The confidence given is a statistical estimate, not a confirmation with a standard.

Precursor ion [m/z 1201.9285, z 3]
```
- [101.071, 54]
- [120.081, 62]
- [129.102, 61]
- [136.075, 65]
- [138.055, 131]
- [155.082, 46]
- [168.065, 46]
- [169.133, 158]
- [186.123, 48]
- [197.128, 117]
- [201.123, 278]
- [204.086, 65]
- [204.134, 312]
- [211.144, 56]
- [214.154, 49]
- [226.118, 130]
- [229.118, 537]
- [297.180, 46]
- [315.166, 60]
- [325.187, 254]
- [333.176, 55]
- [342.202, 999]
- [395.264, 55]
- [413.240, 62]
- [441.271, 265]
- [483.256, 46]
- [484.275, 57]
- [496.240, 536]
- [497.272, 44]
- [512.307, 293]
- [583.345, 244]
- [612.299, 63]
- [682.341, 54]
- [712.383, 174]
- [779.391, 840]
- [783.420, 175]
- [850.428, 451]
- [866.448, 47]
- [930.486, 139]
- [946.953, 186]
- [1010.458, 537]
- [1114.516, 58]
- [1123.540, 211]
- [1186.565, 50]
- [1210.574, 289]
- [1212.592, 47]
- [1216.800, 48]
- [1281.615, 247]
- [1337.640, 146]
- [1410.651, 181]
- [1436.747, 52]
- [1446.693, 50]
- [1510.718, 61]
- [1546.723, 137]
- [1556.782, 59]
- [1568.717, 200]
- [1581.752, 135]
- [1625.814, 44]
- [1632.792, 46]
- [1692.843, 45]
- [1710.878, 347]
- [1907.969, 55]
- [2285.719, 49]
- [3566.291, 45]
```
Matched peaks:
342.202: b3
779.391: y7
1010.458: y9
229.118: b2
496.240: y4
850.428: y8
1710.878: b16
204.134: y2
512.307: b5
1210.574: y11
201.123: a2
441.271: b4
325.187: internal PVQ
1281.615: y12
583.345: b6
1123.540: y10
1568.717: y15
946.953: y18^2+
1410.651: y13
783.420: b8
712.383: b7
169.133: internal PV-CO
930.486: b9
1581.752: y30^2+
197.128: internal PV
136.075: Imm-Y
612.299: internal PVQGTE
120.081: Imm-F
129.102: y1-H2O
1510.718: y28^2+
315.166: y3-H2O
333.176: y3
682.341: y6
101.071: Imm-Q
186.123: y2-H2O
483.256: internal PVQGT
1692.843: b16-H2O
Possible peptides: {"DLLVAAEAFSELNHLSPVQGTEASLC(cam)APSVYEGK at M+1": "80%", "DLLVAAEAFSELN(deam)HLSPVQGTEASLC(cam)APSVYEGK": "5%"}
The extra dalton could be deamidation or an isotope peak.
Species: Homo sapiens | Precursor neutral mass: 3602.764 Da (M+1 peak)

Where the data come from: The sample analysed here came from Homo sapiens. The proteins underwent trypsin digestion. For these spectra the fragmentation method was HCD.